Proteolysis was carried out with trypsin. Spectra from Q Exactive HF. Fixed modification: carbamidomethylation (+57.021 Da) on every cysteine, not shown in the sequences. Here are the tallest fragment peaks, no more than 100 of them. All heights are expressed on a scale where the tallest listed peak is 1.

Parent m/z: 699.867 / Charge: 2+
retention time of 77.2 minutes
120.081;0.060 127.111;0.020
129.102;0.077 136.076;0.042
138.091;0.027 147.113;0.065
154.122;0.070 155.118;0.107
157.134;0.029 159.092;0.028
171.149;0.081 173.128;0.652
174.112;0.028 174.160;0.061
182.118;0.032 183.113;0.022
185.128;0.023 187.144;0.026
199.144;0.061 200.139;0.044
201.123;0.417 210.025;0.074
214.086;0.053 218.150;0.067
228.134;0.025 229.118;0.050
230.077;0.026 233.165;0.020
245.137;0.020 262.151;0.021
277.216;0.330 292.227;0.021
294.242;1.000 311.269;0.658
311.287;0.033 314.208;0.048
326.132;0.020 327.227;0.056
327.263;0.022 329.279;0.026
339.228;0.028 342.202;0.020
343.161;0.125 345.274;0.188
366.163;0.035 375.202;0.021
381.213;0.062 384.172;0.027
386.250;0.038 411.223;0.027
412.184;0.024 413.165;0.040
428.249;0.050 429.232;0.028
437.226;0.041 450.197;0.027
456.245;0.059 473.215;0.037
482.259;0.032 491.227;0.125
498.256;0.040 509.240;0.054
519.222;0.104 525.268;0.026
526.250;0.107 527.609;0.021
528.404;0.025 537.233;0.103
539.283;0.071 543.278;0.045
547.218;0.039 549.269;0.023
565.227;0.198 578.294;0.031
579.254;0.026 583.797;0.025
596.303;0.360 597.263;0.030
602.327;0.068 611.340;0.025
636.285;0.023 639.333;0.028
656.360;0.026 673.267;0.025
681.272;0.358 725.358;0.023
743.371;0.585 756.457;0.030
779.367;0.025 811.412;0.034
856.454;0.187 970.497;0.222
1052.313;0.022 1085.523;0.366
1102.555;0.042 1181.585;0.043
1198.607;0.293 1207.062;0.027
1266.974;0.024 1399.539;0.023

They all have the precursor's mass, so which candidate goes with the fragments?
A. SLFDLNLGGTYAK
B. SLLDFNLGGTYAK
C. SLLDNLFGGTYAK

C. Per candidate, the matched b and y ions number 10 for A, 14 for B and 17 for C.

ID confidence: firm, 99%
Assigned peaks: 120.081 = immonium F | 129.102 = y1-H2O | 136.076 = immonium Y | 147.113 = y1 | 173.128 = a2 | 183.113 = b2-H2O | 200.139 = y2-H2O | 201.123 = b2 | 218.150 = y2 | 228.134 = NL internal | 229.118 = LD internal | 230.077 = DN internal | 314.208 = b3 | 342.202 = LLD internal | 343.161 = LDN internal | 375.202 = NLF internal | 381.213 = y3 | 411.223 = b4-H2O | 429.232 = b4 | 456.245 = LLDN internal | 482.259 = y4 | 525.268 = b5-H2O | 526.250 = b5-NH3 | 539.283 = y5 | 543.278 = b5 | 578.294 = y6-H2O | 596.303 = y6 | 639.333 = b6-NH3 | 656.360 = b6 | 725.358 = y7-H2O | 743.371 = y7 | 856.454 = y8 | 970.497 = y9 | 1085.523 = y10 | 1181.585 = b11 | 1198.607 = y11